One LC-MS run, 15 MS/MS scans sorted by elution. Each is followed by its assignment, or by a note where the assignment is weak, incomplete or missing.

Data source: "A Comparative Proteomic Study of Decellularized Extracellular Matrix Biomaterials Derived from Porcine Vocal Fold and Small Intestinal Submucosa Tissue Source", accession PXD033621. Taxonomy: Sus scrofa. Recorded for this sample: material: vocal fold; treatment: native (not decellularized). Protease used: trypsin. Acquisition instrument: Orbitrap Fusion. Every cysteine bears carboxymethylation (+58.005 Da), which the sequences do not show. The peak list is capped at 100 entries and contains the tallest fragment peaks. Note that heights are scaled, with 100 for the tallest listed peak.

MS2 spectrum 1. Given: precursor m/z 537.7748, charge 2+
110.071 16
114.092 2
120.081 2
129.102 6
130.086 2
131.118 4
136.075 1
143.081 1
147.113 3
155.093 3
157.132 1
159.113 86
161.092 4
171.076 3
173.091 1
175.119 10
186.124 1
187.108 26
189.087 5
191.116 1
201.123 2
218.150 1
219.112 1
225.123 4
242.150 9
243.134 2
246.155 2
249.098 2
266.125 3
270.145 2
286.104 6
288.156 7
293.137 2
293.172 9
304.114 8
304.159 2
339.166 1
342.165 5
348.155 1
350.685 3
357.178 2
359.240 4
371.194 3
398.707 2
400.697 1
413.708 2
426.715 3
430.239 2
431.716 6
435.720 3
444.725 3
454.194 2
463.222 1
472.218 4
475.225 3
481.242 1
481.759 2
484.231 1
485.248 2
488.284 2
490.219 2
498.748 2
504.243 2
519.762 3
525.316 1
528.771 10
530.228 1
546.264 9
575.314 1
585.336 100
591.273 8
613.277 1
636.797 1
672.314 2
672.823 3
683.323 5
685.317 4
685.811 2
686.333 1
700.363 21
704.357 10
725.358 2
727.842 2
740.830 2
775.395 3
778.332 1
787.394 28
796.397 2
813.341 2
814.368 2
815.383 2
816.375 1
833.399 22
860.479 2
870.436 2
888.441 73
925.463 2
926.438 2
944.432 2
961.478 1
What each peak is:
175.119 → y1
246.155 → y2
359.240 → y3
488.284 → y4
585.336 → y5
293.172 → y5²⁺
700.363 → y6
350.685 → y6²⁺
787.394 → y7
888.441 → y8
444.725 → y8²⁺
187.108 → b2
288.156 → b3
490.219 → b5
870.436 → y8-H2O
435.720 → y8-H2O²⁺
270.145 → b3-H2O
357.178 → b4-H2O
159.113 → a2
528.771 → prec-H2O²⁺
161.092 → internal-TS-CO
171.076 → internal-TS-H2O
189.087 → internal-TS
201.123 → internal-VT
225.123 → internal-EL-H2O
243.134 → internal-EL
286.104 → internal-TSD-H2O
304.114 → internal-TSD
Rank 1: SVTSDPELAR (99%)

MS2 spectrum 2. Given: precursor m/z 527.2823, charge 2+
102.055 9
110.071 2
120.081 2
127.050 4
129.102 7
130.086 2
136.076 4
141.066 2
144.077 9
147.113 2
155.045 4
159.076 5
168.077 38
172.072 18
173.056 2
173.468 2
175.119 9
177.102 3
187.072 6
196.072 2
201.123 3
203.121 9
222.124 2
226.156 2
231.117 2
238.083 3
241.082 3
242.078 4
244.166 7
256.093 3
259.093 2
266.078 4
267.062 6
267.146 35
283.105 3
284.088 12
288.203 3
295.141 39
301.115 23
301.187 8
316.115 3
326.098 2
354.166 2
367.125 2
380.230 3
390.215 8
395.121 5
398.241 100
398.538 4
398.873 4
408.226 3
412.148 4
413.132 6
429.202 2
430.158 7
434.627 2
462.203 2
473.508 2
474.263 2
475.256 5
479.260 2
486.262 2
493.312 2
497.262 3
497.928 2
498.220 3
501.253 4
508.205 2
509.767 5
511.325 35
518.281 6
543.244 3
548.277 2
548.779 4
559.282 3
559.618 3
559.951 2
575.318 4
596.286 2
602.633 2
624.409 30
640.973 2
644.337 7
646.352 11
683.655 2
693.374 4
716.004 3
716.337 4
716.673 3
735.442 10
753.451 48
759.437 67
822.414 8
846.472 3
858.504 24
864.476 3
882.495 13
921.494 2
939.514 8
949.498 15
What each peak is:
147.113 → y1
244.166 → y2
301.187 → y3
398.241 → y4
511.325 → y5
624.409 → y6
753.451 → y7
882.495 → y8
939.514 → y9
172.072 → b2
301.115 → b3
430.158 → b4
543.244 → b5
129.102 → y1-H2O
130.086 → y1-NH3
226.156 → y2-H2O
380.230 → y4-H2O
735.442 → y7-H2O
864.476 → y8-H2O
155.045 → b2-NH3
283.105 → b3-H2O
284.088 → b3-NH3
412.148 → b4-H2O
413.132 → b4-NH3
144.077 → a2
518.281 → prec-H2O²⁺
159.076 → internal-GE-CO
187.072 → internal-GE
241.082 → internal-EE-H2O
259.093 → internal-EE
316.115 → internal-GEE
102.055 → Imm-E
Rank 1: NGEEIIPGPK (99%)

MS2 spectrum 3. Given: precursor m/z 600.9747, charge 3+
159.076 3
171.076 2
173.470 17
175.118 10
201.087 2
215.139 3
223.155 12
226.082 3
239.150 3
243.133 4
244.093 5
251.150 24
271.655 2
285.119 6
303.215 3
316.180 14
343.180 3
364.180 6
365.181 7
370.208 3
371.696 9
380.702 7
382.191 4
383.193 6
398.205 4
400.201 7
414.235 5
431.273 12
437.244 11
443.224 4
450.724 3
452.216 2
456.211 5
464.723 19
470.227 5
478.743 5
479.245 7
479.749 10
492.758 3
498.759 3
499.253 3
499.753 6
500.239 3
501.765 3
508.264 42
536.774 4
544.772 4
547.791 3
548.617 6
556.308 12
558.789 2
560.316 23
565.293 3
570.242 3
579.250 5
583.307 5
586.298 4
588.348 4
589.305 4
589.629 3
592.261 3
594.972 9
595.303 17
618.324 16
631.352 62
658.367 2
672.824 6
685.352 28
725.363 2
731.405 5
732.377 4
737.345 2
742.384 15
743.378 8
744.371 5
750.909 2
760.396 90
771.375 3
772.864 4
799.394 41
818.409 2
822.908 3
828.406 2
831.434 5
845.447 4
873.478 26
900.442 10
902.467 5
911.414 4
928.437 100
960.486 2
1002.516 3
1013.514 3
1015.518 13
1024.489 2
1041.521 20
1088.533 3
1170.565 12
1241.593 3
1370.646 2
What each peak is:
175.118 → y1
631.352 → y6
316.180 → y6²⁺
760.396 → y7
380.702 → y7²⁺
873.478 → y8
437.244 → y8²⁺
1002.516 → y9
501.765 → y9²⁺
799.394 → b7
400.201 → b7²⁺
928.437 → b8
464.723 → b8²⁺
1041.521 → b9
1170.565 → b10
742.384 → y7-H2O
371.696 → y7-H2O²⁺
492.758 → y9-H2O²⁺
685.352 → y13-NH3²⁺
911.414 → b8-NH3
456.211 → b8-NH3²⁺
1024.489 → b9-NH3
900.442 → a8
594.972 → prec-H2O³⁺
595.303 → prec-NH3³⁺
159.076 → internal-TG
201.087 → internal-AE
215.139 → internal-LT
226.082 → internal-EN-H2O
243.133 → internal-EI
244.093 → internal-EN
Rank 1: EERIAEAEIENLTGAR (90%)

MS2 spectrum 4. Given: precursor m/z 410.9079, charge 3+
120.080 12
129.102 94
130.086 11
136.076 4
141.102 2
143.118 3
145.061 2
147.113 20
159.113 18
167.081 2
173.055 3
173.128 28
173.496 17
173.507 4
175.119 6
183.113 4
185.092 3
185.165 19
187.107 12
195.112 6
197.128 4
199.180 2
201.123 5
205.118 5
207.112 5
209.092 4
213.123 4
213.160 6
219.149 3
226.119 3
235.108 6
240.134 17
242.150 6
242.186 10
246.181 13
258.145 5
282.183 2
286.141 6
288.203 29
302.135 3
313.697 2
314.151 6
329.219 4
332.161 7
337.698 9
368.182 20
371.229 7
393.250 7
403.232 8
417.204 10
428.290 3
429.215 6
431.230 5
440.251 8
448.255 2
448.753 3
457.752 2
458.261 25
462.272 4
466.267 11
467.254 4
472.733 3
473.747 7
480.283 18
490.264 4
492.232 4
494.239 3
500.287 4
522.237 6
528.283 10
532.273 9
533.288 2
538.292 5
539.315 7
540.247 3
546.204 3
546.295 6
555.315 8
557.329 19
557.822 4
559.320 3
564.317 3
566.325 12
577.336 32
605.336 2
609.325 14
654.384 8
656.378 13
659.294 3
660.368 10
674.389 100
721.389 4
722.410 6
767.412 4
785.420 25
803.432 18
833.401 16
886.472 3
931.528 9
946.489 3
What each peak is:
147.113 → y1
246.181 → y2
393.250 → y3
197.128 → y3²⁺
480.283 → y4
577.336 → y5
674.389 → y6
337.698 → y6²⁺
803.432 → y7
931.528 → y8
466.267 → y8²⁺
566.325 → y10²⁺
187.107 → b2
428.290 → b4
557.329 → b5
654.384 → b6
129.102 → y1-H2O
130.086 → y1-NH3
462.272 → y4-H2O
559.320 → y5-H2O
656.378 → y6-H2O
785.420 → y7-H2O
457.752 → y8-NH3²⁺
282.183 → b3-H2O
539.315 → b5-H2O
159.113 → a2
167.081 → internal-PS-H2O
173.128 → internal-SL-CO
183.113 → internal-SL-H2O
185.092 → internal-PS
195.112 → internal-PP
201.123 → internal-SL
207.112 → internal-SF-CO
235.108 → internal-SF
240.134 → internal-KE-H2O
242.186 → internal-LK
258.145 → internal-KE
314.151 → internal-PSF-H2O
329.219 → internal-SLK
332.161 → internal-PSF
371.229 → internal-LKE
429.215 → internal-PPSF
431.230 → internal-PSFV
458.261 → internal-SLKE
528.283 → internal-PPSFV
120.080 → Imm-F
Rank 1: VSLKEPPSFVK (99%)

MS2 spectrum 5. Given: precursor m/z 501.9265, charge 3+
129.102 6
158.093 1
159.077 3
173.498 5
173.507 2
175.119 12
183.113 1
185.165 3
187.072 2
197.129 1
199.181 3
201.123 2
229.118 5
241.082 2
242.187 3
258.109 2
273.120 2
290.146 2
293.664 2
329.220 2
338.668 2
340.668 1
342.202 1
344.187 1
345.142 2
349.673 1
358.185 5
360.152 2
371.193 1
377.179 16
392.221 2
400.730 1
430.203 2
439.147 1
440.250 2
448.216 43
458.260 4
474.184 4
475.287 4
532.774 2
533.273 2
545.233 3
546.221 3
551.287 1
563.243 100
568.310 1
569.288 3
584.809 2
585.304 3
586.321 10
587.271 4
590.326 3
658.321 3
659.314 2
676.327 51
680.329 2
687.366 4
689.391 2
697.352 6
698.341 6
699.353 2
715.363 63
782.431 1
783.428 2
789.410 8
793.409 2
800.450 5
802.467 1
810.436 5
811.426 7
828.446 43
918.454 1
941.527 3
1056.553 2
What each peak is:
175.119 → y1
290.146 → y2
377.179 → y3
448.216 → y4
563.243 → y5
676.327 → y6
338.668 → y6²⁺
789.410 → y7
918.454 → y8
242.187 → b2
329.220 → b3
458.260 → b4
586.321 → b5
293.664 → b5²⁺
715.363 → b6
358.185 → b6²⁺
828.446 → b7
941.527 → b8
1056.553 → b9
158.093 → y1-NH3
273.120 → y2-NH3
360.152 → y3-NH3
430.203 → y4-H2O
545.233 → y5-H2O
546.221 → y5-NH3
658.321 → y6-H2O
440.250 → b4-H2O
568.310 → b5-H2O
569.288 → b5-NH3
697.352 → b6-H2O
698.341 → b6-NH3
349.673 → b6-NH3²⁺
810.436 → b7-H2O
811.426 → b7-NH3
687.366 → a6
800.450 → a7
159.077 → internal-AS
183.113 → internal-LS-H2O
187.072 → internal-DA
201.123 → internal-LS
229.118 → internal-LD
258.109 → internal-EQ
342.202 → internal-LLD
345.142 → internal-SEQ
371.193 → internal-QEL
474.184 → internal-SEQE
Rank 1: KLSEQELLDASDR (99%)

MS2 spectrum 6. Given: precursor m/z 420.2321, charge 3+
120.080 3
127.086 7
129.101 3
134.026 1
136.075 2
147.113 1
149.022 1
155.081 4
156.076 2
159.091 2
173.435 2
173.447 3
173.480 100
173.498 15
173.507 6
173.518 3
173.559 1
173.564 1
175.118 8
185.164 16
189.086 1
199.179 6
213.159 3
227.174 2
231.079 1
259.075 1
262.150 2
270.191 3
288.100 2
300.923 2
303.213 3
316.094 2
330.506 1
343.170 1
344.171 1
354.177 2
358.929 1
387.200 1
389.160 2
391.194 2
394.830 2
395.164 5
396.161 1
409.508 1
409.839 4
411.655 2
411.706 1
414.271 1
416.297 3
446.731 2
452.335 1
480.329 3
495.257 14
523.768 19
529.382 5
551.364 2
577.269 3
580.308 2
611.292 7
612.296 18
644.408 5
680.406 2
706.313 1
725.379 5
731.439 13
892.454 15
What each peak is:
175.118 → y1
303.213 → y2
416.297 → y3
529.382 → y4
644.408 → y5
731.439 → y6
892.454 → y7
446.731 → y7²⁺
495.257 → y8²⁺
330.506 → y8³⁺
523.768 → y9²⁺
580.308 → y10²⁺
213.159 → b2
185.164 → a2
316.094 → internal-GPC
Rank 1: VLGPCSDILKR (99%)

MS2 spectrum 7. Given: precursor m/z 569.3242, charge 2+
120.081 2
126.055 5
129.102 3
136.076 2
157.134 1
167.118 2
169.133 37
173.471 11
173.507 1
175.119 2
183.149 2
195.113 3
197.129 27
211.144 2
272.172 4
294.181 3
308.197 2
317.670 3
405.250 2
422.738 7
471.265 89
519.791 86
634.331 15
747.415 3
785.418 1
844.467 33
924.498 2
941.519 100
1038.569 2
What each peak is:
175.119 → y1
634.331 → y5
317.670 → y5²⁺
747.415 → y6
844.467 → y7
422.738 → y7²⁺
941.519 → y8
471.265 → y8²⁺
1038.569 → y9
519.791 → y9²⁺
197.129 → b2
294.181 → b3
924.498 → y8-NH3
169.133 → a2
167.118 → internal-PP-CO
183.149 → internal-PL-CO
195.113 → internal-PP
211.144 → internal-PL
308.197 → internal-PPL
405.250 → internal-PPPL
120.081 → Imm-F
Rank 1: VPPPLPQFSR (99%)

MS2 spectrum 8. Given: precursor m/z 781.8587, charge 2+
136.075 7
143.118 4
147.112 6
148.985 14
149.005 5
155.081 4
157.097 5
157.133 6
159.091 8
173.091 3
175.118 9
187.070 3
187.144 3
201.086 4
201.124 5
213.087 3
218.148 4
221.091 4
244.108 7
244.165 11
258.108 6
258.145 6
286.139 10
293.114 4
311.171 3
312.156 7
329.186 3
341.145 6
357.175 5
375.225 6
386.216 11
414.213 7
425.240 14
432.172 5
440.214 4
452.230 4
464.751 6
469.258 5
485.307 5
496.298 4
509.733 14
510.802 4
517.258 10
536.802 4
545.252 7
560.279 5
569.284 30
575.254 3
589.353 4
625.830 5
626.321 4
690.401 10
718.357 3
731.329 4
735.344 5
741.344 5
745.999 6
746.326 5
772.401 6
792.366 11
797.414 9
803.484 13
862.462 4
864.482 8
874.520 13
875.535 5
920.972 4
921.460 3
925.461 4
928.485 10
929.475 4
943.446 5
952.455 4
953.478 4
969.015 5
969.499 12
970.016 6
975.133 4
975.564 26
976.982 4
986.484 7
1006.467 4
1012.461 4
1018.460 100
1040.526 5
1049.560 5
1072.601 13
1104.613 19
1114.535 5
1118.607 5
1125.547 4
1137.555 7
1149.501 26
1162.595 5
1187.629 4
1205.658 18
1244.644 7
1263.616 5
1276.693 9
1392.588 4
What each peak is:
175.118 → y1
735.344 → y6
792.366 → y7
1018.460 → y9
509.733 → y9²⁺
1149.501 → y10
575.254 → y10²⁺
1392.588 → y12
414.213 → b4
545.252 → b5
143.118 → a2
386.216 → a4
517.258 → a5
159.091 → Imm-W
Rank 1: GIGWMPEGSVEMNR (90%)

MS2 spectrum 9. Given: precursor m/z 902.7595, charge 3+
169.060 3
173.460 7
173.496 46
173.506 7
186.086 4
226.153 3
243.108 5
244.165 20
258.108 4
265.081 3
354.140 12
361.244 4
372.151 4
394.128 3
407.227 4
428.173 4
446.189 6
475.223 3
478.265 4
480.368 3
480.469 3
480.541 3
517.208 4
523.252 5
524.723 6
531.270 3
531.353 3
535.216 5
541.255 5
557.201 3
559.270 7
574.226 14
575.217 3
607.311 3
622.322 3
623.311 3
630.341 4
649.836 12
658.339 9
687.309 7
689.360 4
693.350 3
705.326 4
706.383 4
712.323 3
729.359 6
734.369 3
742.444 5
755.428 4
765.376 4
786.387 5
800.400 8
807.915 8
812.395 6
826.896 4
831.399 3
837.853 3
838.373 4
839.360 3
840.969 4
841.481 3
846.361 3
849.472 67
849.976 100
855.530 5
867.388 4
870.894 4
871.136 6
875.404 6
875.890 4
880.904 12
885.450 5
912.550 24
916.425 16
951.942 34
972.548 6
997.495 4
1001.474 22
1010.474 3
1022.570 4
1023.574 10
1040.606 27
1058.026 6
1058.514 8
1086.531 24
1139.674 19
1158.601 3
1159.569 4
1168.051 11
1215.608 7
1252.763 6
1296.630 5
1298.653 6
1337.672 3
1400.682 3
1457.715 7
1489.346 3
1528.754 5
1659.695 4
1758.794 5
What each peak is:
244.165 → y2
407.227 → y3
478.265 → y4
607.311 → y5
706.383 → y6
1158.601 → y10
1215.608 → y11
1400.682 → y13
1457.715 → y14
729.359 → y14²⁺
1528.754 → y15
800.400 → y16²⁺
880.904 → y17²⁺
916.425 → y18²⁺
951.942 → y19²⁺
1001.474 → y20²⁺
1058.026 → y21²⁺
1086.531 → y22²⁺
1168.051 → y23²⁺
372.151 → b4
535.216 → b5
705.326 → b7
226.153 → y2-H2O
689.360 → y6-NH3
1159.569 → y23-NH3²⁺
169.060 → b2-H2O
354.140 → b4-H2O
517.208 → b5-H2O
574.226 → b6-H2O
575.217 → b6-NH3
687.309 → b7-H2O
786.387 → b8-H2O
186.086 → internal-AGG
243.108 → internal-GGQ
Rank 1: EGGQYGLVAACAAGGQGHAMIVEAYPK (99%)

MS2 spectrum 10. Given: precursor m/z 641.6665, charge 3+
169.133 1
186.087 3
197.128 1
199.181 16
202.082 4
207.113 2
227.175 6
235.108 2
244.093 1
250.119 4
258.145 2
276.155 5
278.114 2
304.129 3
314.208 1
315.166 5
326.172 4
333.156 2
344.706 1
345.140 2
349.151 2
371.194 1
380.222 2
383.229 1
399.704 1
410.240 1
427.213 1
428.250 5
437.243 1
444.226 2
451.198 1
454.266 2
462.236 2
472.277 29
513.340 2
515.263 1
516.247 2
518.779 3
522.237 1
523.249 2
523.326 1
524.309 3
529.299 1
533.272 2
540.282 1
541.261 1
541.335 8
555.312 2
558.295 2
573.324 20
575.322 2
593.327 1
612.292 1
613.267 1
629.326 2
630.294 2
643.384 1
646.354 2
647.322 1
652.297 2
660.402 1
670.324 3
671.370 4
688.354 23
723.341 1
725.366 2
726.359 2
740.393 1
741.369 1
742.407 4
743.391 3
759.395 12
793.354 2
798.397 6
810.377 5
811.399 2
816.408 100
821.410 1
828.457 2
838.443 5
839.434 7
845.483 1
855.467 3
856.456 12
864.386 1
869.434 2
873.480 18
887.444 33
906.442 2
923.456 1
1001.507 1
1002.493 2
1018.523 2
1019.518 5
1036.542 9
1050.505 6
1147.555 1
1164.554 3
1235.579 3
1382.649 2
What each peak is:
276.155 → y2
472.277 → y4
573.324 → y5
688.354 → y6
759.395 → y7
816.408 → y8
887.444 → y9
444.226 → y9²⁺
1050.505 → y10
1164.554 → y11
1235.579 → y12
1382.649 → y13
227.175 → b2
314.208 → b3
428.250 → b4
541.335 → b5
873.480 → b8
1036.542 → b9
258.145 → y2-H2O
454.266 → y4-H2O
555.312 → y5-H2O
741.369 → y7-H2O
371.194 → y7-H2O²⁺
798.397 → y8-H2O
399.704 → y8-H2O²⁺
869.434 → y9-H2O
410.240 → b4-H2O
523.326 → b5-H2O
524.309 → b5-NH3
671.370 → b6-NH3
742.407 → b7-NH3
855.467 → b8-H2O
856.456 → b8-NH3
1018.523 → b9-H2O
1019.518 → b9-NH3
199.181 → a2
513.340 → a5
845.483 → a8
169.133 → internal-PV-CO
186.087 → internal-AN
197.128 → internal-PV
202.082 → internal-SN
207.113 → internal-YA-CO
235.108 → internal-YA
244.093 → internal-GAD
250.119 → internal-NY-CO
278.114 → internal-NY
315.166 → internal-LSN
326.172 → internal-PVE
333.156 → internal-FAN
345.140 → internal-GADT
349.151 → internal-ANY
462.236 → internal-SNLF
Rank 1: LLSNLFANYAGADTPVEK (99%)

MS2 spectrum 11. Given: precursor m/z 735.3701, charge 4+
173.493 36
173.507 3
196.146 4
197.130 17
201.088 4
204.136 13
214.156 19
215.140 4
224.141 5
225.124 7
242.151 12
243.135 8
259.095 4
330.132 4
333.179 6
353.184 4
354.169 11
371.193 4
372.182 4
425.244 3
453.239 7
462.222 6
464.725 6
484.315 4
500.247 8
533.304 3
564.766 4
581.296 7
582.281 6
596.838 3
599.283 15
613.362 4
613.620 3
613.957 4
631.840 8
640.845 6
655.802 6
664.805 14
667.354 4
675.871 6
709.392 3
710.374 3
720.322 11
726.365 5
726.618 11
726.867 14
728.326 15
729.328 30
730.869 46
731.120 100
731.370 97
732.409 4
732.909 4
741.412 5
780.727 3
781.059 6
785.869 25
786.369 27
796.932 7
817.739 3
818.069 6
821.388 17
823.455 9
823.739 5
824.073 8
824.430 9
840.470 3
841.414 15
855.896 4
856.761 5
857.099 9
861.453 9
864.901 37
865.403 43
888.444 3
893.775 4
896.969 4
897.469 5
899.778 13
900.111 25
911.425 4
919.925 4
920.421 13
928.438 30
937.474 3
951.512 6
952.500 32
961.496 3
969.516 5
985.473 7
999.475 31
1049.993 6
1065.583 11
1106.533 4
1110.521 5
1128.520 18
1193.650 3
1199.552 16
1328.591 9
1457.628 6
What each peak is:
204.136 → y2
333.179 → y3
462.222 → y4
599.283 → y5
728.326 → y6
841.414 → y7
928.438 → y8
464.725 → y8²⁺
999.475 → y9
500.247 → y9²⁺
1128.520 → y10
564.766 → y10²⁺
1199.552 → y11
1328.591 → y12
664.805 → y12²⁺
1457.628 → y13
729.328 → y13²⁺
785.869 → y14²⁺
821.388 → y15²⁺
864.901 → y16²⁺
985.473 → y18²⁺
1049.993 → y19²⁺
1106.533 → y20²⁺
780.727 → y21³⁺
823.739 → y22³⁺
856.761 → y23³⁺
899.778 → y24³⁺
937.474 → y25³⁺
242.151 → b2
371.193 → b3
840.470 → b7
969.516 → b8
741.412 → b13²⁺
911.425 → y8-NH3
1110.521 → y10-H2O
655.802 → y12-H2O²⁺
720.322 → y13-H2O²⁺
855.896 → y16-H2O²⁺
919.925 → y17-H2O²⁺
920.421 → y17-NH3²⁺
224.141 → b2-H2O
225.124 → b2-NH3
353.184 → b3-H2O
354.169 → b3-NH3
453.239 → b4-NH3
581.296 → b5-H2O
582.281 → b5-NH3
709.392 → b6-H2O
710.374 → b6-NH3
823.455 → b7-NH3
951.512 → b8-H2O
952.500 → b8-NH3
1065.583 → b9-NH3
533.304 → b9-NH3²⁺
1193.650 → b10-NH3
596.838 → b10-H2O²⁺
640.845 → b11-NH3²⁺
675.871 → b12-H2O²⁺
732.409 → b13-H2O²⁺
732.909 → b13-NH3²⁺
796.932 → b14-H2O²⁺
861.453 → b15-H2O²⁺
896.969 → b16-H2O²⁺
897.469 → b16-NH3²⁺
961.496 → b17-H2O²⁺
214.156 → a2
730.869 → prec-H2O⁴⁺
731.120 → prec-NH3⁴⁺
201.088 → internal-EA
215.140 → internal-LE-CO
243.135 → internal-LE
259.095 → internal-EE
330.132 → internal-EEA
484.315 → internal-KLEL
731.370 → prec-NH3⁴⁺ M+1
781.059 → y21³⁺ M+1
786.369 → y14²⁺ M+1
824.073 → y22³⁺ M+1
857.099 → y23³⁺ M+1
865.403 → y16²⁺ M+1
900.111 → y24³⁺ M+1
Rank 1: QLEVEKLELQSALEEAEASLEHEEGK (99%)

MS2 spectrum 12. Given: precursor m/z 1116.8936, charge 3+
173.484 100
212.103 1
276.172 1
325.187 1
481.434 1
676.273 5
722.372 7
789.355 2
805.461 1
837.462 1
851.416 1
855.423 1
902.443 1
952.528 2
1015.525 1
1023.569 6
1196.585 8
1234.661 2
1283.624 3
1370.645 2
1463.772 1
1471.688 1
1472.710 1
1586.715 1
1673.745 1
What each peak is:
722.372 → y6
851.416 → y7
1196.585 → y10
1283.624 → y11
1370.645 → y12
1471.688 → y13
1586.715 → y14
1673.745 → y15
805.461 → b7
952.528 → b8
1023.569 → b9
1234.661 → b11
325.187 → internal-PNI
Rank 1: SVFKPFVFAPNISQLSDTSSPTFEPEYSVK (90%)

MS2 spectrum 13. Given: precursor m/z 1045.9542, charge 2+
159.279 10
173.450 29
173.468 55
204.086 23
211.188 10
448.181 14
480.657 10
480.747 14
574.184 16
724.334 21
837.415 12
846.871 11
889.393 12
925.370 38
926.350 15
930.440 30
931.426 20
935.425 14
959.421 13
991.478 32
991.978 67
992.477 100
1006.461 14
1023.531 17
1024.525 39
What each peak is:
925.370 → y8
448.181 → b4
724.334 → b6
837.415 → b7
Rank 1: AFNDLYLQNSPEACDYGL (60%)

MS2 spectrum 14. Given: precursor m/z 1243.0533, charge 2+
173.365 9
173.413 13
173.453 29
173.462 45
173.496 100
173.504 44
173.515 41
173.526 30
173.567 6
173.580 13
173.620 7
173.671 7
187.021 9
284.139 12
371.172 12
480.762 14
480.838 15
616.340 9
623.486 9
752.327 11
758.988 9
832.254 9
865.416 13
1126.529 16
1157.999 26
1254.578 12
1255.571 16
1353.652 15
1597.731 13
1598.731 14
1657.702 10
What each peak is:
752.327 → y6
865.416 → y7
1126.529 → y9
1254.578 → y10
1353.652 → y11
1597.731 → y13
1157.999 → y19²⁺
1255.571 → y10 M+1
1598.731 → y13 M+1
Rank 1: GLPWSCSVEDVQNFLSDCTIR (90%)

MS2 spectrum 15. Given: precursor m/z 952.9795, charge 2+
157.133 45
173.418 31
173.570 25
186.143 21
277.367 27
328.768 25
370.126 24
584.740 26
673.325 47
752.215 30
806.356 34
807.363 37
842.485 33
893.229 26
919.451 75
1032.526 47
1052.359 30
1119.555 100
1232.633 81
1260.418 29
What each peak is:
806.356 → y7
1032.526 → y9
1119.555 → y10
1232.633 → y11
673.325 → b6
157.133 → a2
Rank 1: AIVDCIISIIEENAESK (90%)